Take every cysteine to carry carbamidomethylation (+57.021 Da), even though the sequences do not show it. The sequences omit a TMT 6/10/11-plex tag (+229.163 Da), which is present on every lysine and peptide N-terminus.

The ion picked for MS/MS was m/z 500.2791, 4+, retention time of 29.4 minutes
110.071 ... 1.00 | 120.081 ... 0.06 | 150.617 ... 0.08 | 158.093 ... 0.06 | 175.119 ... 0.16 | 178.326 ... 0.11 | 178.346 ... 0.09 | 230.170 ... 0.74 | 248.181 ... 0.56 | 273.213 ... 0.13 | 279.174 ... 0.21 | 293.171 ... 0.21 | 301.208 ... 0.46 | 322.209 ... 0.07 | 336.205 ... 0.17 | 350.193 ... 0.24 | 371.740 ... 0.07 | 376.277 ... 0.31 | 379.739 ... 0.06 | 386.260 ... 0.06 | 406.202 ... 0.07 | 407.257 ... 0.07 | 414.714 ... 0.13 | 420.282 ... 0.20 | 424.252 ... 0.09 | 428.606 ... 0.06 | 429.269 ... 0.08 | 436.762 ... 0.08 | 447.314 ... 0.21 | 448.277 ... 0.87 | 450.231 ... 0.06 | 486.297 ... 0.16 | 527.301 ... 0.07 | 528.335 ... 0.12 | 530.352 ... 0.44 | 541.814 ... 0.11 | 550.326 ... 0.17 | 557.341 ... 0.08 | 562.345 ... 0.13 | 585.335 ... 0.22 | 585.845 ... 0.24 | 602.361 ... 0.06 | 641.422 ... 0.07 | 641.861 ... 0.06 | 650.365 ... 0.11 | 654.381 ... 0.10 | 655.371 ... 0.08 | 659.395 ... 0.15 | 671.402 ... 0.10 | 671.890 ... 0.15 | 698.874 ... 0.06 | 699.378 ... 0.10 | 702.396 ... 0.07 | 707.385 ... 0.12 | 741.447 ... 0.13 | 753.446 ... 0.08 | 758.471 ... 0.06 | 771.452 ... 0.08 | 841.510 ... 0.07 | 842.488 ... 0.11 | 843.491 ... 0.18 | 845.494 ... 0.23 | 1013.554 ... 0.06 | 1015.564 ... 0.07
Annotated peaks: immonium H = 110.071 | b2 = 448.277 | tag ion = 230.170 | b1 = 301.208 | y1 = 376.277 | b4^2+ = 350.193 | y8^2+ = 585.845 | b3 = 585.335 | b3^2+ = 293.171 | a2 = 420.282 | y7^2+ = 550.326 | y6^2+ = 486.297 | y4-NH3 = 741.447 | a1 = 273.213 | b5^2+ = 414.714 | y10^2+ = 707.385 | y9^2+ = 650.365 | y7-NH3^2+ = 541.814 | b4 = 699.378 | a3 = 557.341 | y5^2+ = 436.762 | y3-H2O^2+ = 322.209 | b5-NH3^2+ = 406.202 | y4 = 758.471 | y4^2+ = 379.739 | immonium F = 120.081 | b6^2+ = 450.231 | y10-NH3^2+ = 698.874
Match: AFHNEAQVNPERK
Est. probability: 0.99
Runners-up: -
Chemical formula: C82[13C]8H142N24[15N]2O25
Theoretical neutral mass: 1997.0849 Da
Error: +1.2 ppm
Share of listed intensity explained: 58%
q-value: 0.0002
Neutral mass: 1997.087 Da
Residues whose order the peaks leave open: P10-R12

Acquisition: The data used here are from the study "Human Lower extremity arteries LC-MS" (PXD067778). Sample: Homo sapiens. Sample details: material: lower extremity artery. The protease here was trypsin. The instrument was TripleTOF 5600, and the fragmentation method was HCD.